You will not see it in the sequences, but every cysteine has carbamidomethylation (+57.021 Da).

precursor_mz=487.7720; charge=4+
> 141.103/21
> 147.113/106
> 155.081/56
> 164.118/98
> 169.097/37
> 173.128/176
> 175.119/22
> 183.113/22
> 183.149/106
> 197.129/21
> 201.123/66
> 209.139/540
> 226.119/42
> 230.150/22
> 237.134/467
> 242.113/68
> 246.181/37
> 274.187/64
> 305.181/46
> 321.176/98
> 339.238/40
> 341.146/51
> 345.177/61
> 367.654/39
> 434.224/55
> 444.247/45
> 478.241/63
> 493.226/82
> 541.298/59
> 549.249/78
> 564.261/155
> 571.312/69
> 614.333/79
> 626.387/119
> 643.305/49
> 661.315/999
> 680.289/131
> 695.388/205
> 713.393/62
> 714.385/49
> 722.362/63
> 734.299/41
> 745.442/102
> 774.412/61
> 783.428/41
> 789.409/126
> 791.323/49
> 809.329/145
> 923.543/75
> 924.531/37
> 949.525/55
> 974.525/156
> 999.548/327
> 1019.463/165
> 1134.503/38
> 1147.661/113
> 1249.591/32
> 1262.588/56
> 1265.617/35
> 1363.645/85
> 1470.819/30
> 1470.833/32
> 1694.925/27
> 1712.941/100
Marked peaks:
y1 147.113
y3 321.176
y5 493.226
y6 564.261
y7 661.315
y8 789.409
y10 999.548
y14 1470.833
y17+++ 571.312
b2 237.134
b5 478.241
b7 722.362
b9 949.525
y7-H2O 643.305
y11-NH3++ 541.298
y17-NH3 1694.925
a2 209.139
PA-CO internal 141.103
PG internal 155.081
PA internal 169.097
VP internal 197.129
PAG internal 226.119
PGS internal 242.113
PIK internal 339.238
PAGD internal 341.146
PGSPFK internal 614.333
Likeliest peptide: HVPGSPFKVPIKPAGDSSK
Estimated confidence: 99%
Mods: none
Formula: C89H142N24O25
Theoretical neutral mass: 1947.0578 Da
Precursor error: +0.6 ppm
Matched intensity: 57%
Cleavages seen: 10 of 18
From protein: Calponin-homology (CH) domain-containing protein (NEMVEDRAFT_v1g239614, A7RNL3)

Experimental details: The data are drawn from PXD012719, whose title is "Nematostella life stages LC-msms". The sample was prepared from Nematostella vectensis. The peptides result from digestion with trypsin. Note that the instrument was Q Exactive. Processing: isotope clusters collapsed and converted to charge 1; other peaks left as measured.